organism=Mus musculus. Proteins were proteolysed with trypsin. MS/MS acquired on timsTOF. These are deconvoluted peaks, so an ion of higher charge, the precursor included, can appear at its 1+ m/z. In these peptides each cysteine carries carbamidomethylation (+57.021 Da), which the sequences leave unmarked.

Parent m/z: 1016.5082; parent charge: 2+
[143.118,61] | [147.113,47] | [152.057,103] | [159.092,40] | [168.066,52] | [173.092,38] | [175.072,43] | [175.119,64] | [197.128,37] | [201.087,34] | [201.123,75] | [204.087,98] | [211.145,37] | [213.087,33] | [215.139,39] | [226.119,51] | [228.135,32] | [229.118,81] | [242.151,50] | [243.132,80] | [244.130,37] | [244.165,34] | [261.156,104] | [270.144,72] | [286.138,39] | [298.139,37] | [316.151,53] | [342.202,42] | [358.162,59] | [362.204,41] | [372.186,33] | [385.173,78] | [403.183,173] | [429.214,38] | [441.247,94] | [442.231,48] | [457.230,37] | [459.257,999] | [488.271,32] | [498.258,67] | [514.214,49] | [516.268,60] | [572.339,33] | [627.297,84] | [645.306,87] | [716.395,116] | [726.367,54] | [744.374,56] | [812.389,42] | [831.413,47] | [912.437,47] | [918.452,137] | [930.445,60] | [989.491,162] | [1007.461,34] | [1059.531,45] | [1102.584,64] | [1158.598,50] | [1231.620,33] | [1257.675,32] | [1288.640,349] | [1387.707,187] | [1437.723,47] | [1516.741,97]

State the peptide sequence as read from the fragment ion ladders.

Precursor neutral mass is 2031.002 Da (m/z 1016.5082, charge state 2+).

Start at 19.018 (water plus a proton) and follow the y series from the C-terminus:
y1 147.113: +128.095 = K
y2 261.156: +114.043 = N
y3 362.204: +101.048 = T
y4 459.257: +97.053 = P
y5 572.339: +113.082 = L/I
y7 716.395: +144.056 = a mass that would fit G + S
y8 831.413: +115.018 = D
y9 918.452: +87.039 = S
y10 989.491: +71.039 = A
y11 1102.584: +113.093 = L/I
y12 1231.620: +129.036 = E
y13 1288.640: +57.020 = G
y14 1387.707: +99.067 = V
y15 1516.741: +129.034 = E
Remaining mass between the last y ion and MH+: 515.27 = residues left unassigned

b series | from N-terminus | start H+ (1.007):
b2 175.072: +174.065 = a mass that would fit S + S
b4 403.183: +228.111 = a mass that would fit D + L/I, or E + V, or M + P
b5 516.268: +113.085 = L/I
b6 645.306: +129.038 = E
b7 744.374: +99.068 = V
b 930.445: +186.071 = a mass that would fit W, or A + D, or E + G

These singly charged ions give only part of the sequence: <gap 174.065><gap 228.111>LEVGELASD<gap 144.056>LPTNK. I and L are not distinguished.

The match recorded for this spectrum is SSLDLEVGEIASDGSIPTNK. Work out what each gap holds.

174.065 Da is SS, whose residues add up to 174.064.
228.111 Da is LD, whose residues add up to 228.111.
144.056 Da is GS, whose residues add up to 144.053.
Calculated mass 2031.001 Da; observed 2031.002 Da.

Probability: 99%
Fragment matches: 147.113: y1 | 175.072: b2 | 201.123: int(SL) | 211.145: int(IP) | 215.139: int(LE-CO) | 229.118: int(LD) | 243.132: int(LE) | 244.130: y2-NH3 | 261.156: y2 | 270.144: b3-H2O | 286.138: int(EVG) | 298.139: int(SLD-H2O) | 316.151: int(SLD) | 342.202: int(LDL) | 358.162: int(DLE) | 362.204: y3 | 385.173: b4-H2O | 403.183: b4 | 441.247: y4-H2O | 442.231: y4-NH3 | 457.230: int(DLEV) | 459.257: y4 | 488.271: a5 | 498.258: b5-H2O | 516.268: b5 | 572.339: y5 | 627.297: b6-H2O | 645.306: b6 | 716.395: y7 | 726.367: b7-H2O | 744.374: b7 | 831.413: y8 | 912.437: b9-H2O | 918.452: y9 | 930.445: b9 | 989.491: y10 | 1102.584: y11 | 1231.620: y12 | 1288.640: y13 | 1387.707: y14 | 1516.741: y15